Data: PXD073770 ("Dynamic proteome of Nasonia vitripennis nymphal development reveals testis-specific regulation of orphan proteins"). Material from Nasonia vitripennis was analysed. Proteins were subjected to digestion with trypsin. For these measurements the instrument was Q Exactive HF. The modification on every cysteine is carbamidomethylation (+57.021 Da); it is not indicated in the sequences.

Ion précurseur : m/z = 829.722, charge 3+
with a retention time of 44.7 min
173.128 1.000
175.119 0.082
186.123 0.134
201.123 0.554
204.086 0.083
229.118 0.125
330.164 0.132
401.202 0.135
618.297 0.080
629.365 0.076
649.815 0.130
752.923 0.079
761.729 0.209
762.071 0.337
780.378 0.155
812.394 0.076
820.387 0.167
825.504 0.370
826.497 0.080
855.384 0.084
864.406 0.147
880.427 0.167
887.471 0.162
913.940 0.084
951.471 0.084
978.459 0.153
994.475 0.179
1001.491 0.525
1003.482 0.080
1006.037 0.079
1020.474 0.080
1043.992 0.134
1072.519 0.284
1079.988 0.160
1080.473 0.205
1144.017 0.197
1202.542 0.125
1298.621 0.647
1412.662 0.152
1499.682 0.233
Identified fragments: y9+ at 1001.491, y10+ at 1072.519, y12+ at 1298.621, y12++ at 649.815, y13+ at 1412.662, y14+ at 1499.682, y16++ at 864.406, y17++ at 913.940, y18++ at 978.459, y19++ at 1043.992, y21++ at 1144.017, b2+ at 201.123, b3+ at 330.164, b4+ at 401.202, a2+ at 173.128, int(VE) at 229.118
Putative IDs:
1. TVEAMEVEVSNPEAPNGEEAEKK (99%)
Modified residues: none; Theoretical neutral mass: 2486.1483 Da; Matched intensity: 58%; Cleavages seen: 11 of 22; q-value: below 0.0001; Protein match: PCI domain-containing protein (100114055, A0A7M7G7B9); Residues: 7-29; Order taken from the database: T1-V2, E8-V9, P12-E13, P15-K23